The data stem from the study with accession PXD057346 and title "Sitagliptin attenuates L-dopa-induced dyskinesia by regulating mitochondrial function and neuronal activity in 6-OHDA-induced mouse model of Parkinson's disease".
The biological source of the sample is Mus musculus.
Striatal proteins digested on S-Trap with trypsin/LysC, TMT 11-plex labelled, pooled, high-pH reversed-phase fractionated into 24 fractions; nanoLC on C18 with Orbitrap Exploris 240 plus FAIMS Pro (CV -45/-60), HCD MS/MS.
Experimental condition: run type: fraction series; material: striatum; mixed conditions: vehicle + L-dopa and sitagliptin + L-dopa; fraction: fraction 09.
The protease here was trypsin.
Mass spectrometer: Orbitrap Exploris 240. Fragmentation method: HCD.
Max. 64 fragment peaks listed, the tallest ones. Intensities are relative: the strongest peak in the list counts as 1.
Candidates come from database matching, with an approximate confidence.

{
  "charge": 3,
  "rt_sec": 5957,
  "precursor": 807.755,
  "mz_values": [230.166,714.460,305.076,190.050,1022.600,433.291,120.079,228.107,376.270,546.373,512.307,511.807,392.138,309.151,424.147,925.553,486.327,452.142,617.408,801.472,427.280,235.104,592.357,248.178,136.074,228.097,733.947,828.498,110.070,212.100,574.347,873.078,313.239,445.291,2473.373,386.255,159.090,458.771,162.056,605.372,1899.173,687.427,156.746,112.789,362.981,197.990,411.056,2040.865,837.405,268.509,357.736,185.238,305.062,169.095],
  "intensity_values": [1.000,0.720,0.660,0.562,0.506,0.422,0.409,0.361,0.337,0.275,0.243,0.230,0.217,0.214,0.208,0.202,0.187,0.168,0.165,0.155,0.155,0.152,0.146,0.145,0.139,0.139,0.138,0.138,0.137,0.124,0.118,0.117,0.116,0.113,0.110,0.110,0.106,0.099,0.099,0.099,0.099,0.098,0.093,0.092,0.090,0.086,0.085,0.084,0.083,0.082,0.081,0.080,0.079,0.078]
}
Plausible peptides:
1) (ac)-M(ox)DFENLFSK(tmt)PPNPALGK(tmt) [99%]
Modifications: acetylation on the N-terminus, oxidation on M1, a TMT 6/10/11-plex tag on K9 and a TMT 6/10/11-plex tag on K17
Chemical formula: C105[13C]8H175N23[15N]2O31S
Theoretical neutral mass: 2420.2816 Da
Share of listed intensity explained: 72%
Bond coverage: 12 of 16
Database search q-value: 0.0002
Taxon: Mus musculus
Observed mass: 2420.243 Da
Fragment assignments: y1 at 376.270, y2 at 433.291, y3 at 546.373, y4 at 617.408, y5 at 714.460, y5²⁺ at 357.736, y6 at 828.498, y7 at 925.553, y8 at 1022.600, y8²⁺ at 511.807, y10²⁺ at 733.947, b1 at 190.050, b2 at 305.076, b3 at 452.142, a1 at 162.056, a3 at 424.147, internal PA at 169.095, internal PN at 212.100, internal FS at 235.104, internal PPN at 309.151, internal DFE at 392.138, internal SK(tmt)-H2O at 427.280, internal SK(tmt) at 445.291, internal FSK(tmt)-H2O at 574.347, internal FSK(tmt) at 592.357, imm F at 120.079, tag ion at 230.166, y8²⁺ isotope at 512.307